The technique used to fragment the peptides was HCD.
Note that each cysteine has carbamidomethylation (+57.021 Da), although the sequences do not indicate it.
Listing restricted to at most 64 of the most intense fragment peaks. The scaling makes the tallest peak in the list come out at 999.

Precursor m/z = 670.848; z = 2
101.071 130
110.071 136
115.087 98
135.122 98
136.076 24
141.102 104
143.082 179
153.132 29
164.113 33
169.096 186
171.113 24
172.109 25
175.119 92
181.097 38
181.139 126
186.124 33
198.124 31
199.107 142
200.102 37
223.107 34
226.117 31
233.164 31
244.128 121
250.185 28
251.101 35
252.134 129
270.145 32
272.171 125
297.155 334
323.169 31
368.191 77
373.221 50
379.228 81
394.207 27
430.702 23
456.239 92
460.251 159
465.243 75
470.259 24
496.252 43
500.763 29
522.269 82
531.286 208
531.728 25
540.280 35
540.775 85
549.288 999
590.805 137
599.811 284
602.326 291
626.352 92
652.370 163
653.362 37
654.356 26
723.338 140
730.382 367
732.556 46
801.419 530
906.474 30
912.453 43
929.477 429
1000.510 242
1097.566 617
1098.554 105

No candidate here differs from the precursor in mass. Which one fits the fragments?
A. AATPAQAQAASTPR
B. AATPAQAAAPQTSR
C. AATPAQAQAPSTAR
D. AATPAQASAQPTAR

A

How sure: 99%
What each peak is:
- 101.071: imm Q
- 115.087: a2
- 141.102: internal PA-CO
- 143.082: b2
- 169.096: internal PA
- 171.113: internal TP-CO
- 172.109: internal AQ-CO
- 175.119: y1
- 181.097: internal TP-H2O
- 199.107: internal TP
- 200.102: internal AQ
- 226.117: b3-H2O
- 244.128: b3
- 252.134: internal ATP-H2O
- 270.145: internal ATP
- 272.171: y2
- 297.155: internal PAQ
- 323.169: b4-H2O
- 368.191: internal PAQA
- 373.221: y3
- 394.207: b5-H2O
- 456.239: y9-H2O²⁺
- 460.251: y4
- 465.243: y9²⁺
- 496.252: internal PAQAQ
- 500.763: y10²⁺
- 522.269: b6-H2O
- 531.286: y5
- 540.280: b6
- 540.775: y11-NH3²⁺
- 549.288: y11²⁺
- 590.805: y12-H2O²⁺
- 599.811: y12²⁺
- 602.326: y6
- 730.382: y7
- 801.419: y8
- 912.453: y9-NH3
- 929.477: y9
- 1000.510: y10
- 1097.566: y11